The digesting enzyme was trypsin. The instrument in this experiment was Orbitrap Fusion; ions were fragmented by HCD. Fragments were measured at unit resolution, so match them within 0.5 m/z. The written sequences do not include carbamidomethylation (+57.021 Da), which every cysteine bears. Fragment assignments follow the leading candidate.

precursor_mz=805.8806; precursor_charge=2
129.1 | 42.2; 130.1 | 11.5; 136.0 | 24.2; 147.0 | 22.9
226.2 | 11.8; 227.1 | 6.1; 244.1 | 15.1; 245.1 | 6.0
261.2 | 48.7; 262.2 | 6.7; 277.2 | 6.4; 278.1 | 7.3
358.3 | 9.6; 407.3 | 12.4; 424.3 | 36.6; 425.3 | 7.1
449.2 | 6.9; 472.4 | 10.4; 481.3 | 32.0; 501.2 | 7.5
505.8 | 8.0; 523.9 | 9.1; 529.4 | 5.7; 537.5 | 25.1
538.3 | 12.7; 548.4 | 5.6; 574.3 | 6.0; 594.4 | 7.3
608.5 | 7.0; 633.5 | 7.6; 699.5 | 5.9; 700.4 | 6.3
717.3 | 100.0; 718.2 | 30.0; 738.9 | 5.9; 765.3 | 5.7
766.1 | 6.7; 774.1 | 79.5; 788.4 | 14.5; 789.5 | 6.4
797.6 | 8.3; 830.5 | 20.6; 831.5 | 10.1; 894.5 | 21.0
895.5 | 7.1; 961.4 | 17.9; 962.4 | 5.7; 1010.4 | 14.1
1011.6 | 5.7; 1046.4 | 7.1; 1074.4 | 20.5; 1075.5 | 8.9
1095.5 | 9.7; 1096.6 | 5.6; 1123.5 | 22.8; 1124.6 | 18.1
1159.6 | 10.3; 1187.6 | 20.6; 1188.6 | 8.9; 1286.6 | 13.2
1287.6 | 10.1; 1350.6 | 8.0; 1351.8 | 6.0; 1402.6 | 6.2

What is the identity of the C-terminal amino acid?
K = lysine.

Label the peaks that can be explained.
y(1)+ +K (147.0), y(2)+ +N (261.2), y(3)+ +Y (424.3), y(4)+ +L (537.5), y(7)+ +PM[+15.9949]L (894.5), y(9)+ +ND (1123.5), b(6)+ (717.3), b(8)+ +PM[+15.9949] (961.4), b(8)++ (481.3), b(9)+ +L (1074.4), b(10)+ +L (1187.6), b(10)++ (594.4), b(11)+ +Y (1350.6), y(1)-H2O+ (129.1), y(2)-NH3+ (244.1), y(5)-NH3+ (633.5), b(6)-NH3+ (700.4), a(5)+ (574.3), a(9)+ (1046.4), a(10)+ (1159.6), immonium Y (136.0), y(3)+ iso1 (425.3), b(6)+ iso1 (718.2), y(7)+ iso1 (895.5), b(8)+ iso1 (962.4), b(9)+ iso1 (1075.5), y(9)+ iso1 (1124.6), b(10)+ iso1 (1188.6), b(11)+ iso1 (1351.8)

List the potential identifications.
SEDRNDPM[+15.9949]LLYNK, probability 98%

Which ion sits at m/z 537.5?
Identity of m/z 537.5: y(4)+ - the last 4 residues (LYNK), charge 1+.

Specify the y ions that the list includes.
y1, y2, y3, y4, y7 and y9.

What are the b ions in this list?
b6, b8, b9, b10 and b11.

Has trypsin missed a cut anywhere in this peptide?
Uncut after R4; total 1.